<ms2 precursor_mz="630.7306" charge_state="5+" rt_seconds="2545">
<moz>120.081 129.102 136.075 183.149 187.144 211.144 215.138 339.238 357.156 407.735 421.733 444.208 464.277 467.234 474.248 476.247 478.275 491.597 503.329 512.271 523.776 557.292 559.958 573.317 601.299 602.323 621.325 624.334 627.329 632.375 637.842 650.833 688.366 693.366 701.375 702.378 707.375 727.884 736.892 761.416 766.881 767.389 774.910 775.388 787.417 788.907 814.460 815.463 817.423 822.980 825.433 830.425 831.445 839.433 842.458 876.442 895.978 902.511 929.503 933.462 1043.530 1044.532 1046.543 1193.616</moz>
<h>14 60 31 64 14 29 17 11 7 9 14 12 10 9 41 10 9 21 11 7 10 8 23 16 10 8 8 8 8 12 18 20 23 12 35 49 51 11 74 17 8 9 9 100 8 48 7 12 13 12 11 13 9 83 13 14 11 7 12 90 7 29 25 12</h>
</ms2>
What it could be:
* GADRSTSQRIEVLYTPTAMIRPEPAHPR (90%)
Calculated mass: 3148.6200 Da
Cleavages seen: 9 of 27
From protein: Cell adhesion molecule 3 (Cadm3, Q99N28)
Taxon: Mus musculus
Precursor neutral mass: 3148.617 Da
Order not fixed by the main ion series: G1-I10, M19-R28
Identified fragments:
m/z 136.075: imm. Y
m/z 491.597: y13+++
m/z 559.958: b15+++
m/z 601.299: b11++
m/z 602.323: y10++
m/z 627.329: p-NH3^5
m/z 637.842: y11++
m/z 650.833: b12++
m/z 688.366: y12++
m/z 693.366: y18+++
m/z 707.375: b13++
m/z 727.884: y13-H2O++
m/z 736.892: y13++
m/z 787.417: y14++
m/z 788.907: b14++
m/z 830.425: b15-H2O++
m/z 839.433: b15++

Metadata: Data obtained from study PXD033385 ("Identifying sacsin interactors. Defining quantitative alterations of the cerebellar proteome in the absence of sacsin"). Species listed for the study: Homo sapiens and Mus musculus. Sample details: strain: C57BL/6; material: cerebellum; genotype: wild type; extract: whole tissue lysate (8 M urea); method: Orbitrap Exploris 480. The digesting enzyme was trypsin. Peptide fragmentation: HCD.